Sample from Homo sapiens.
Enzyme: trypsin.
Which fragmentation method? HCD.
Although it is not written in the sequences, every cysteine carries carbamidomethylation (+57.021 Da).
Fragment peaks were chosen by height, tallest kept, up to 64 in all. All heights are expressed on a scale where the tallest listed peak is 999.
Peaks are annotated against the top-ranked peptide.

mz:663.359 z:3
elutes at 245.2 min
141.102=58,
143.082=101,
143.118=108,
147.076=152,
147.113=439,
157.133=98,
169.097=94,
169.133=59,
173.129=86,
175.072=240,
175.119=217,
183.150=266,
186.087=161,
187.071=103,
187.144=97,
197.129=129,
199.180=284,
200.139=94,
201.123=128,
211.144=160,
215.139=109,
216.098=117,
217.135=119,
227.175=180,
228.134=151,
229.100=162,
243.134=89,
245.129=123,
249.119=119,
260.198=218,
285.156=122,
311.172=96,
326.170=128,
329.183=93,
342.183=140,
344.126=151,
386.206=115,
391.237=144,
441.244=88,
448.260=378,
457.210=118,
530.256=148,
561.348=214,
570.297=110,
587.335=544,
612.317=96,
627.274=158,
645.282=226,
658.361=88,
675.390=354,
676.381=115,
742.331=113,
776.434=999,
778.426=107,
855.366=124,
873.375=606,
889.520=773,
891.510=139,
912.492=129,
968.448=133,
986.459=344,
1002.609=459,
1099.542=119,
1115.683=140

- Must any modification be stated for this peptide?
  No, there is none to report.

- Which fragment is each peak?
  {"a2": 147.08, "y1": 147.11, "b2": 175.07, "int(GQ)": 186.09, "int(LT-28)": 187.14, "int(LT-18)": 197.13, "int(LL-28)": 199.18, "int(NL-28)": 200.14, "int(LT)": 215.14, "int(TN)": 216.10, "int(LL)": 227.18, "int(NL)": 228.13, "int(PM)": 229.10, "y2": 260.20, "int(NLG)": 285.16, "int(LTN-18)": 311.17, "int(IDP)": 326.17, "int(LTN)": 329.18, "int(PML)": 342.18, "int(DPM)": 344.13, "int(TNLG)": 386.21, "y3": 391.24, "y4": 448.26, "int(IDPM)": 457.21, "b6": 530.26, "y5": 561.35, "b7-18": 627.27, "b7": 645.28, "y6-17": 658.36, "y6": 675.39, "b8": 742.33, "y7": 776.43, "b9-18": 855.37, "b9": 873.38, "y8": 889.52, "b10-18": 968.45, "b10": 986.46, "y9": 1002.61, "b11": 1099.54, "y10": 1115.68}

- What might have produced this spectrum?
  - SSGQGIDPMLLLTNLGMIK - 99%

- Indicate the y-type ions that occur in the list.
  y1, y2, y3, y4, y5, y6, y7, y8, y9 and y10.

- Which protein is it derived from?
  Pannexin-1 (PANX1, Q96RD7), residues 356 to 374.